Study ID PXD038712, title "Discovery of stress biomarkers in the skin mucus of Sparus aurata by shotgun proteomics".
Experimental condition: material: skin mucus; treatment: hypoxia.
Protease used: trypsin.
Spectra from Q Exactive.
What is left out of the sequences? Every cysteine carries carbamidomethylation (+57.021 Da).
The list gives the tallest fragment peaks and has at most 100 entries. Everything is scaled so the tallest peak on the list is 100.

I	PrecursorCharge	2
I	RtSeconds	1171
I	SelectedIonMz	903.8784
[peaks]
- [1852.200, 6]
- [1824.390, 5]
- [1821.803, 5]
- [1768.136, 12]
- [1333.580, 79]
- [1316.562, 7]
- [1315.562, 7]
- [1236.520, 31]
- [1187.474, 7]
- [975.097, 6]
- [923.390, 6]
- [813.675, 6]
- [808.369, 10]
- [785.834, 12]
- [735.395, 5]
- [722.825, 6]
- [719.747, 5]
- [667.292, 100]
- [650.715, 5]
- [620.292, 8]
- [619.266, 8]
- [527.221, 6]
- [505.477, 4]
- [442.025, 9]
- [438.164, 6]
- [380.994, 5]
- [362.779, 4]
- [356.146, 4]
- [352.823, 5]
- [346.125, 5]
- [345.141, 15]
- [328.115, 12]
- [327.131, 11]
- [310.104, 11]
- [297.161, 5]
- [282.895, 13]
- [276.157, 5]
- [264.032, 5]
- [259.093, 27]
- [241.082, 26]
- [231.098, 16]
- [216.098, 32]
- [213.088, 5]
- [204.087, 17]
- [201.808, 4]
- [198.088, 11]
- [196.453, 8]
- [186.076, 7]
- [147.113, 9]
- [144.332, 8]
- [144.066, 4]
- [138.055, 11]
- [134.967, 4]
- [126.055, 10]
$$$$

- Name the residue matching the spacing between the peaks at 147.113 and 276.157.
  Measured gap 129.044 versus residue mass 129.043: a match to glutamate (E).

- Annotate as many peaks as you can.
  y1 (147.113); internal-SQ-H2O (198.088); internal-SQ (216.098); a2 (231.098); b2-H2O (241.082); b2 (259.093); y2 (276.157); internal-ESQ-H2O (327.131); b3-H2O (328.115); internal-ESQ (345.141); b3 (346.125); y5 (620.292); y12^2+ (667.292); y7 (808.369); y8 (923.390); b11 (1187.474); y11 (1236.520); y12-H2O (1315.562); y12-NH3 (1316.562); y12 (1333.580)

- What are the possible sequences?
  EESQPPTDDSTTNEEK (prob. 0.99)